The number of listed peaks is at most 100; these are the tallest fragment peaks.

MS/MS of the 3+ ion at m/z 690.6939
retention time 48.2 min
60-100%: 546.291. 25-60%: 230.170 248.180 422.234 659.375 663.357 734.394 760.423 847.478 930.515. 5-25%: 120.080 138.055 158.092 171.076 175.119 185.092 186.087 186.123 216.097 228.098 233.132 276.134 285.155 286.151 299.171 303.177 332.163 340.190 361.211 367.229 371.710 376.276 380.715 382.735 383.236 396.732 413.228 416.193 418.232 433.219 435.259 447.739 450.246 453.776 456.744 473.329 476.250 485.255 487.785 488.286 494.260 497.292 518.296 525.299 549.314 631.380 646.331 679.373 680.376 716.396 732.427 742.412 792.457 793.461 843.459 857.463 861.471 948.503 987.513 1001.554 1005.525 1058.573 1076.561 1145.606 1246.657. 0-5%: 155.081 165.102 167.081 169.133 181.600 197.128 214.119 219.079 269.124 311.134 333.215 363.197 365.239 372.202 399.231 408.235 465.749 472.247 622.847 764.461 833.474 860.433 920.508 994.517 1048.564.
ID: (tmt)-MGQLTTSGAM(ox)LANVFQR
Chance of being right: 0.99
Next best: none found
PTMs: a TMT 6/10/11-plex tag on the N-terminus and oxidation on M10 | Mass error: -0.1 ppm | Explained intensity: 62% | Backbone bonds with an ion: 16 of 16 | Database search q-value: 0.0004 | Taxon: Rattus norvegicus
Peak identities: y1 (175.12), y2 (303.18), y3 (450.25), y4 (549.31), y5 (663.36), y6 (734.39), y7 (847.48), y8 (994.52), b1 (361.21), b2 (418.23), b3 (546.29), b4 (659.38), b5 (760.42), b6 (861.47), b7 (948.50), b8 (1005.53), b9 (1076.56), y1-NH3 (158.09), y2-NH3 (286.15), y3-NH3 (433.22), y5-NH3 (646.33), y8-CH4SO (930.52), y9-CH4SO (1001.55), y10-CH4SO (1058.57), y11-CH4SO (1145.61), y12-CH4SO (1246.66), b5-H2O (742.41), b6-H2O (843.46), b8-H2O (987.51), a1 (333.22), a3 (518.30), a4 (631.38), a5 (732.43), a6 (833.47), a7 (920.51), a9 (1048.56), int(GQ) (186.09), int(NV-CO) (186.12), int(NV) (214.12), int(SGA) (216.10), int(AM(ox)) (219.08), int(FQ) (276.13), int(ANV) (285.16), int(GQL) (299.17), int(AM(ox)L) (332.16), immonium F (120.08), intact tag (230.17)

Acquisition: This sample is of Rattus norvegicus origin. Protease: trypsin. Spectra from Orbitrap Fusion, fragmentation method HCD.